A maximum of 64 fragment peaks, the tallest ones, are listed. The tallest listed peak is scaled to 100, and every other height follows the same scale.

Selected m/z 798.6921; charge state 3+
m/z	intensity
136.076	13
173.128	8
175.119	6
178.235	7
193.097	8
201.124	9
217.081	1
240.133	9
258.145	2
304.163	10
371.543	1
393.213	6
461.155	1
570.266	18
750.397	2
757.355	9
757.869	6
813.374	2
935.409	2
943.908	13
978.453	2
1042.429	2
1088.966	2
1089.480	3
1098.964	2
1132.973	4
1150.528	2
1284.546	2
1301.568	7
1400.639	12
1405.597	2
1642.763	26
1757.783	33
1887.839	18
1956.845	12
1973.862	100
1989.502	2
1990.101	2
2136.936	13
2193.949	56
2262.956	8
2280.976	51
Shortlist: {"LSGYSEDEIVNQSMRDHEER": "99%"}
Modified residues: none | Calculated monoisotopic mass: 2393.0554 Da | Intensity explained: 87% | From protein: Protein DDI1 homolog 2 isoform X1 (LOC113495725, A0A7E5VQI8) | Location: 351-370 | Observed mass: 2393.054 Da | Residues the ladder does not order: N11-D16, H17-E18
Fragment matches:
136.076 Imm-Y
173.128 a2
175.119 y1
201.124 b2
217.081 internal-SE
240.133 b3-H2O
258.145 b3
304.163 y2
461.155 internal-SEDE
570.266 y4
757.355 y12 2+
813.374 y13-NH3 2+
935.409 y15-NH3 2+
943.908 y15 2+
1042.429 y8-NH3
1088.966 y18-NH3 2+
1284.546 y10-NH3
1301.568 y10
1400.639 y11
1405.597 b13-NH3
1642.763 y13
1757.783 y14
1956.845 y16-NH3
1973.862 y16
2136.936 y17
2193.949 y18
2262.956 y19-H2O
2280.976 y19

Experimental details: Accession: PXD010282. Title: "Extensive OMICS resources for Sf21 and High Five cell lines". Species listed for the study: Spodoptera frugiperda and Trichoplusia ni. Conditions of this sample: strain: High Five; material: cells; extract: tryptic peptides, high pH reversed-phase prefractionated; method: MaxQuant Andromeda peak list, HCD FTMS. The protein sample was treated with trypsin for digestion. Fragments with a clear isotope pattern were recalculated as singly charged ions.